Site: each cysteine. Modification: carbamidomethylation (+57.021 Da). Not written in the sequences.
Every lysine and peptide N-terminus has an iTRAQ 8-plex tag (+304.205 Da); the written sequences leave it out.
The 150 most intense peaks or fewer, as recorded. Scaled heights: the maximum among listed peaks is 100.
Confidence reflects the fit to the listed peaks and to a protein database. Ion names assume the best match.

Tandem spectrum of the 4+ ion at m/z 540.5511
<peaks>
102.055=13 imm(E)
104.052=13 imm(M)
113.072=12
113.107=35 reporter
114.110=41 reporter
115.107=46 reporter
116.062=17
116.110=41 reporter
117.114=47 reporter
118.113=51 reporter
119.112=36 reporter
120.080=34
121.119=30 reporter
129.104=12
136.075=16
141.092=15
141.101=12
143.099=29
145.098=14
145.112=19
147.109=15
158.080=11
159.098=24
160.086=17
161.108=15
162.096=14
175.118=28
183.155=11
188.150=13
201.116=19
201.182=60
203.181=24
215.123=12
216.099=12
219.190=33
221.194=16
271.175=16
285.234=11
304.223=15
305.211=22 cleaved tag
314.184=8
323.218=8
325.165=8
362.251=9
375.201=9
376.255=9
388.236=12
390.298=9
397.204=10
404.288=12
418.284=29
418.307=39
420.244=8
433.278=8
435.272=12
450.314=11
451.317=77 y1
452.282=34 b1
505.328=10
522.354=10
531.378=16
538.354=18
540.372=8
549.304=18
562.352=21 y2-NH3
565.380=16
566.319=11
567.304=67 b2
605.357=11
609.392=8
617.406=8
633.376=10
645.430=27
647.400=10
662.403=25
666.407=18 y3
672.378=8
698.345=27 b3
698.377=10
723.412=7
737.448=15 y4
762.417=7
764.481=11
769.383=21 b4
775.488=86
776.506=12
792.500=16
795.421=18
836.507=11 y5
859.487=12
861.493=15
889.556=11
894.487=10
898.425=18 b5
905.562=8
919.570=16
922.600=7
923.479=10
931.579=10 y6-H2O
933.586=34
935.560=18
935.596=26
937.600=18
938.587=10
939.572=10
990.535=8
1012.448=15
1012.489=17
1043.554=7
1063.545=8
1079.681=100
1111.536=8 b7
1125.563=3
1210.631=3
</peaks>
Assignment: FDMAENVVIVASQK
Confidence: confident, 99%
Chemical formula: C82[13C]14H159N23[15N]2O28S; Monoisotopic mass: 2158.1917 Da; Precursor mass error: -7.6 ppm; Explained intensity: 32%; Backbone bonds with an ion: 10 of 13; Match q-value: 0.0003; Protein: E3 ubiquitin-protein ligase HUWE1 (Huwe1, Q7TMY8); Position in protein: 3685-3698; Protein's organism: Mus musculus; Neutral mass: 2158.175 Da

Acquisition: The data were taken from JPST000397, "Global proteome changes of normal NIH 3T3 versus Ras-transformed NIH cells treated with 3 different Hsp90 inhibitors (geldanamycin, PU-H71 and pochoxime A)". The sample was obtained from Mus musculus. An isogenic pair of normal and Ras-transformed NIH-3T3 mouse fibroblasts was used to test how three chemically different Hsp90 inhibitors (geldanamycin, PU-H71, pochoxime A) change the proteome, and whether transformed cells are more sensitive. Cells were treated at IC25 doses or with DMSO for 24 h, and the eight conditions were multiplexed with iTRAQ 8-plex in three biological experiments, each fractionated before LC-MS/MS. Experimental condition: material: cultured fibroblast cells; time: 24 h treatment; medium: DMEM with 10% fetal bovine serum; mixed in run: normal NIH-3T3 and Ras-transformed NIH-3T3 cells treated with vehicle (DMSO), geldanamycin, PU-H71 or pochoxime A. Protein cleavage by trypsin. The instrument was TripleTOF 5600.